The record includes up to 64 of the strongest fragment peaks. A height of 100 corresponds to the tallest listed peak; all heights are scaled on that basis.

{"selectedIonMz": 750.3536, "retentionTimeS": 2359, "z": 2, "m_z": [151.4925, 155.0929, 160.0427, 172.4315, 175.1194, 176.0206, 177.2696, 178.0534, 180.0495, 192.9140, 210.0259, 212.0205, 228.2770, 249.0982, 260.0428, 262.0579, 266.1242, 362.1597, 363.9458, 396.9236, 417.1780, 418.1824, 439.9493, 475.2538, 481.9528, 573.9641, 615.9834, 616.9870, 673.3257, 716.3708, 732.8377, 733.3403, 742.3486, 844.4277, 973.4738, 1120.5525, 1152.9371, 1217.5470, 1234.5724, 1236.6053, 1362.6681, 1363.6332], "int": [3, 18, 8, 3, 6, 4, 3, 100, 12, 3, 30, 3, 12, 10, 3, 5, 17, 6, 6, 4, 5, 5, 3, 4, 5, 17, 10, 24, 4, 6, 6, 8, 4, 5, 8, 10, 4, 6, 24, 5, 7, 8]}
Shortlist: {"HQNFEQELNANR": "secure, 99%"}
Calculated mass: 1498.6913 Da; Precursor error: +0.9 ppm; Explained intensity: 23%; Backbone bonds with an ion: 6 of 11; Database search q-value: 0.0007; Order not fixed by the main ion series: H1-Q2, E7-N11
Marked peaks: y1 (175.12), b2-NH3 (249.10), b2 (266.12), b3-H2O (362.16), y6 (716.37), y7 (844.43), y8 (973.47), y9 (1120.55), y10-NH3 (1217.55), y10 (1234.57)

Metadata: The sample analysed here came from Temnothorax nylanderi. The digestion used trypsin. Acquisition details: instrument Q Exactive HF, fragmentation HCD.